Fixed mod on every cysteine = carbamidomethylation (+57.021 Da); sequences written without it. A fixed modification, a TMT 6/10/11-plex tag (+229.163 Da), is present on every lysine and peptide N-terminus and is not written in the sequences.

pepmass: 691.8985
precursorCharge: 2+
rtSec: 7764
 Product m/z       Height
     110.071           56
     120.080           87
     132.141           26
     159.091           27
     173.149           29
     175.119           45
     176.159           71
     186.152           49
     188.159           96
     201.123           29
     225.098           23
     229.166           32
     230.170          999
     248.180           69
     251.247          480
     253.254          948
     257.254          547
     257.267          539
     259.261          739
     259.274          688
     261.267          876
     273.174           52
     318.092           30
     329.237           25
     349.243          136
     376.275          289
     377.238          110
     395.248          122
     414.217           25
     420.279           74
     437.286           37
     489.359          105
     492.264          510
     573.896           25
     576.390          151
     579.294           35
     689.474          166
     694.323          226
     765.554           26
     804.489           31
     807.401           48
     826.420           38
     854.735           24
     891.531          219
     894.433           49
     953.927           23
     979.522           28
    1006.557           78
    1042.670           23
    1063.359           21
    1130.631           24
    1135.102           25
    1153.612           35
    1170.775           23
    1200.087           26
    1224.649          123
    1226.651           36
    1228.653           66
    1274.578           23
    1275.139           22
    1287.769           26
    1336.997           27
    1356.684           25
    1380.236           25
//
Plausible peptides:
#1 FN[Deamidated]SDLSLK (confident)
Modifications: deamidation on N2
Calculated monoisotopic mass: 1381.7859 Da
Error: -2.5 ppm
Cleavages seen: 7 of 7
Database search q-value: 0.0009
Protein: Heterogeneous nuclear ribonucleoprotein U-like protein 1 (MGAL_10B089237, A0A8B6GMB0)
Position in protein: 240-247
Organism: Mytilus galloprovincialis
Residues whose order the peaks leave open: none
Annotation:
  120.080 F immonium
  230.170 whole tag
  318.092 int(N[Deamidated]SD)
  349.243 a1+
  376.275 y1+
  377.238 b1+
  489.359 y2+
  492.264 b2+
  576.390 y3+
  579.294 b3+
  689.474 y4+
  694.323 b4+
  807.401 b5+
  891.531 y6+
  894.433 b6+
  1006.557 y7+

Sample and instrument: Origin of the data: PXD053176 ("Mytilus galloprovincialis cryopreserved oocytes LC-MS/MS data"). Organism(s): Mytilus galloprovincialis. Experimental condition: material: oocytes; multiplexed conditions: seawater control, DMSO 1.5 M, ethylene glycol 1.5 M, each cryoprotectant with flash freezing or monitored slow freezing; fraction: 5. The digesting enzyme was trypsin. Instrument = LTQ Orbitrap Elite.